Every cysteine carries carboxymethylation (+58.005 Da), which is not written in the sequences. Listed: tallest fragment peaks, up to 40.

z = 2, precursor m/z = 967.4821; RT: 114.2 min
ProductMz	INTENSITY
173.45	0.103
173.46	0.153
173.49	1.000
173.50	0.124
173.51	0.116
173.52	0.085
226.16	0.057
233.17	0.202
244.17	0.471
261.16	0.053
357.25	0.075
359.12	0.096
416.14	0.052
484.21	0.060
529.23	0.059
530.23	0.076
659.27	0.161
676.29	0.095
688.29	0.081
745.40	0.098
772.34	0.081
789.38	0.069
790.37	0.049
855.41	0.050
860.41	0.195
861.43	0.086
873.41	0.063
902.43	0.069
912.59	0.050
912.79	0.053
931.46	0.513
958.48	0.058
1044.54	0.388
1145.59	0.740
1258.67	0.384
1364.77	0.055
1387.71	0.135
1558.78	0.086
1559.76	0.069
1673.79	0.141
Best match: FLDGNELTLADCNLLPK
Certainty: high, 99%
Formula: C85H136N20O29S
Monoisotopic mass: 1932.9503 Da
Bonds covered: 11 of 16
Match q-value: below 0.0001
Measured neutral mass: 1932.950 Da
Peaks accounted for:
y2-H2O 226.16
a2 233.17
y2 244.17
b2 261.16
y3 357.25
int. DGNE 416.14
b5-NH3 530.23
b6-NH3 659.27
b6 676.29
y6 745.40
b7 789.38
y7 860.41
b8-NH3 873.41
y8 931.46
precursor-H2O^2+ 958.48
y9 1044.54
y10 1145.59
y11 1258.67
y12 1387.71
y14 1558.78
y15 1673.79

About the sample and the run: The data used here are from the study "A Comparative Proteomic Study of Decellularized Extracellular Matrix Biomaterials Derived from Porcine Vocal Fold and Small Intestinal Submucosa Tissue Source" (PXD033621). The sample material stems from Sus scrofa. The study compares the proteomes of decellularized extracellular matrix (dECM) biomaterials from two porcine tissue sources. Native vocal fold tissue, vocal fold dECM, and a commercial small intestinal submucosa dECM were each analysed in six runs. Experimental condition: material: vocal fold; treatment: decellularized. Protease for the digest: trypsin. Data were collected on Orbitrap Fusion.